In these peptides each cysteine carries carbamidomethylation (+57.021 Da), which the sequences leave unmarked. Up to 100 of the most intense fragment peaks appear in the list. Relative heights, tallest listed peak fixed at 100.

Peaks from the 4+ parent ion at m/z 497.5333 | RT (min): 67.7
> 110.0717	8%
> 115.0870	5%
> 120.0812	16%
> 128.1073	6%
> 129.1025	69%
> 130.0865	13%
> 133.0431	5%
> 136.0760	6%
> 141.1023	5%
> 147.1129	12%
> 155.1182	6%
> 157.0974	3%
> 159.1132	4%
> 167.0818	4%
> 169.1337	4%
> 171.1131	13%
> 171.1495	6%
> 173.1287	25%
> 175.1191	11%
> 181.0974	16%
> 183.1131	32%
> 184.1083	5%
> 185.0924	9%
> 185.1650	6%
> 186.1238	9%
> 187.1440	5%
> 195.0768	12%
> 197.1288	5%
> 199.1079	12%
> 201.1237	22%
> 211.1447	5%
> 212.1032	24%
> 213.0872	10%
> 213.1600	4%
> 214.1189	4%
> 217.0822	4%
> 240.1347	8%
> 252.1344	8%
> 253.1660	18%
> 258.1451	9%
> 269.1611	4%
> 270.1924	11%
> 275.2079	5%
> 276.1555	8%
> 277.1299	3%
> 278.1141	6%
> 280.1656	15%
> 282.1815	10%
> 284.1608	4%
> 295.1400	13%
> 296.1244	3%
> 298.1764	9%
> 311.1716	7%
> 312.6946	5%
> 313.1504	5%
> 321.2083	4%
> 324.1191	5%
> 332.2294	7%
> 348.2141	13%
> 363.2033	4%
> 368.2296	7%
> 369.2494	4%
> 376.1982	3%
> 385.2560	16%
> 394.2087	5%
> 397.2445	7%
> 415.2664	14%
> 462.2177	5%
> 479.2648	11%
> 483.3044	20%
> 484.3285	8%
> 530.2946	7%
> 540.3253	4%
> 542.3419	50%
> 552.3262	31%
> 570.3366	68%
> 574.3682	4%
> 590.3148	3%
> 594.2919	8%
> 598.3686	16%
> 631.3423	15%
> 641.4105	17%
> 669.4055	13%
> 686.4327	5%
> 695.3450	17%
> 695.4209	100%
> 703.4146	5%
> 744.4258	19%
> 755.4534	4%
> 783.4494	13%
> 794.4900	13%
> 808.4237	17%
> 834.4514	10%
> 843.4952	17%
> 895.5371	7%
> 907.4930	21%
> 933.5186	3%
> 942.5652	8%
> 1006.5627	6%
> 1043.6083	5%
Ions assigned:
147.1129  y1
275.2079  y2
332.2294  y3
479.2648  y4
240.1347  y4(2+)
594.2919  y5
695.3450  y6
808.4237  y7
907.4930  y8
1006.5627  y9
270.1924  b2
483.3044  b4
570.3366  b5
669.4055  b6
783.4494  b7
129.1025  y1-H2O
130.0865  y1-NH3
415.2664  y4-CH4SO
530.2946  y5-CH4SO
631.3423  y6-CH4SO
744.4258  y7-CH4SO
843.4952  y8-CH4SO
942.5652  y9-CH4SO
1043.6083  y10-CH4SO
253.1660  b2-NH3
552.3262  b5-H2O
542.3419  a5
641.4105  a6
755.4534  a7
280.1656  PTV-H2O internal
295.1400  NPT-H2O internal
298.1764  PTV internal
311.1716  VNP internal
313.1504  NPT internal
Ranked matches:
#1 IRVNSVNPTVVLTDM(+15.99)GKK	0.99
Calculated mass: 1986.0932 Da | Mass error: +5.5 ppm | Explained intensity: 48% | Bond coverage: 14 of 17 | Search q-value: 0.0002 | Organism: Mus musculus | Precursor neutral mass: 1986.104 Da
Probably mixed in: VTVPNVPIR, 2+, precursor 497.81. Ions: y1 175.1191, b2 201.1237, y3 385.2560, b4 397.2445, y5 598.3686, y6 695.4209, y7 794.4900, y8 895.5371

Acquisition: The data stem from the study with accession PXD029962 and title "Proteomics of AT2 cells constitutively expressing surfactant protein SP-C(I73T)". The sample was sourced from Mus musculus. Recorded for this sample: strain: C57BL/6J; material: isolated lung alveolar type 2 cells; genotype: wild type (WT/CreERT). The proteins had been digested by trypsin. Fragment spectra were generated by HCD and measured on Q Exactive HF.